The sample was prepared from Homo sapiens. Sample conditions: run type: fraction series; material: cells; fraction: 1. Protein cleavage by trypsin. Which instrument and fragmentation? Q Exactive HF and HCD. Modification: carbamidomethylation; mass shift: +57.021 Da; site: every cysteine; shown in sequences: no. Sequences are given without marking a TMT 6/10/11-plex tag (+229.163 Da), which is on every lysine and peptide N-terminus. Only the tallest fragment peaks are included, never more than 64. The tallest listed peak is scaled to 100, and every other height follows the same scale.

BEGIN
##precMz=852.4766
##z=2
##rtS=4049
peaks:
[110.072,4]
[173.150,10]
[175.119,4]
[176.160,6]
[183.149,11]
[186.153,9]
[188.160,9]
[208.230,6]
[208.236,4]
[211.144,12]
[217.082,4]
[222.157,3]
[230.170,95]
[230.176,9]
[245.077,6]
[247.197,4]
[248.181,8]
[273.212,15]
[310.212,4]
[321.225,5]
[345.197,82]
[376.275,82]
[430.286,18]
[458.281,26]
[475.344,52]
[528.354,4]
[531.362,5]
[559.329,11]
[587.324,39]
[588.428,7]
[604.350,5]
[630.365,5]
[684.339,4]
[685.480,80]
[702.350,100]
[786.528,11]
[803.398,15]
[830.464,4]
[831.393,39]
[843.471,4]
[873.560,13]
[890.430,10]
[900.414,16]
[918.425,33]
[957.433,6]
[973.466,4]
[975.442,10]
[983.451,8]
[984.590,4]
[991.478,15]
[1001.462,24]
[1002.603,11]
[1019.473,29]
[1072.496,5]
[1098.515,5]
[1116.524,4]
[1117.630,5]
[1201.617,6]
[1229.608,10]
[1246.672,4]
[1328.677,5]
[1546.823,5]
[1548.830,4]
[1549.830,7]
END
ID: DLEDESTPIVK (confidence 99%)
Mods: only the fixed ones; Calculated monoisotopic mass: 1702.9395 Da; Cleavages seen: 10 of 10; Protein match: Endoplasmic reticulum transmembrane helix translocase (ATP13A1, Q9HD20); Protein's organism: Homo sapiens; Observed mass: 1702.939 Da
Labelled peaks:
mz,ion
183.149,int. PI-28
211.144,int. PI
217.082,int. ES
230.170,cleaved tag
245.077,int. ED
310.212,int. PIV
345.197,b1
376.275,y1
430.286,a2
458.281,b2
475.344,y2
587.324,b3
588.428,y3
684.339,b4-18
685.480,y4
702.350,b4
786.528,y5
803.398,a5
831.393,b5
843.471,precursor-18^2
873.560,y6
890.430,a6
900.414,b6-18
918.425,b6
984.590,y7-18
991.478,a7
1001.462,b7-18
1002.603,y7
1019.473,b7
1098.515,b8-18
1116.524,b8
1117.630,y8
1201.617,a9
1229.608,b9
1246.672,y9
1328.677,b10